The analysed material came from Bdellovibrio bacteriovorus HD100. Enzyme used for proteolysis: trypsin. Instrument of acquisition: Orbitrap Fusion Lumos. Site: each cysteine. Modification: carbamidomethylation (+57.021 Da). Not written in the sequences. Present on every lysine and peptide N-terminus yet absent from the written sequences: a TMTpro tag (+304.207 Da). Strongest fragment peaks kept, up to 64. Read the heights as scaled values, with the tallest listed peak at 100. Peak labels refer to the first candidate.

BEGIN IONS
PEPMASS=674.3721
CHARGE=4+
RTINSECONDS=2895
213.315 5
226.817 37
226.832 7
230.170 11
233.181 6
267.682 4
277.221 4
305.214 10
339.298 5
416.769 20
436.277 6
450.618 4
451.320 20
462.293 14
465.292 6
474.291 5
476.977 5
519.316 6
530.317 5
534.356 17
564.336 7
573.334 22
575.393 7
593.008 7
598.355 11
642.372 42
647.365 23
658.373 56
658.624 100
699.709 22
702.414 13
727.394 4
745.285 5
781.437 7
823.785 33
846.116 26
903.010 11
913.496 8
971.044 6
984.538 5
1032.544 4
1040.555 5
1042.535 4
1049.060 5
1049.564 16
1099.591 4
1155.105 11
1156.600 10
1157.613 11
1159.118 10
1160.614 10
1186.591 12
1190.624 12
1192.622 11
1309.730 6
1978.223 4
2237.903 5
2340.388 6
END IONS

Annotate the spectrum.
y1 at 451.320 | y2 at 598.355 | y3 at 727.394 | b3++ at 462.293 | b4++ at 519.316 | b6+++ at 436.277 | b7+++ at 474.291 | b9+++ at 530.317 | b10+++ at 573.334 | b11++ at 903.010 | b12++ at 984.538 | b13++ at 1049.060 | b13+++ at 699.709 | y2-CH4SO at 534.356 | y5-CH4SO at 913.496 | y6-CH4SO at 1042.535 | b7-NH3++ at 702.414 | b13-NH3++ at 1040.555 | prec-CH4SO++++ at 658.373 | whole tag at 305.214 | prec-CH4SO++++ 13C at 658.624

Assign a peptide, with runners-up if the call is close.
KADNIRNPAESYEM[+15.9949]K
Est. probability: 99%

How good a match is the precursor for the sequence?
A theoretical m/z of 674.3730 puts the error at -1.3 ppm.

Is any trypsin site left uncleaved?
2, located after K1 and R6.

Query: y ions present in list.
y1, y2 and y3.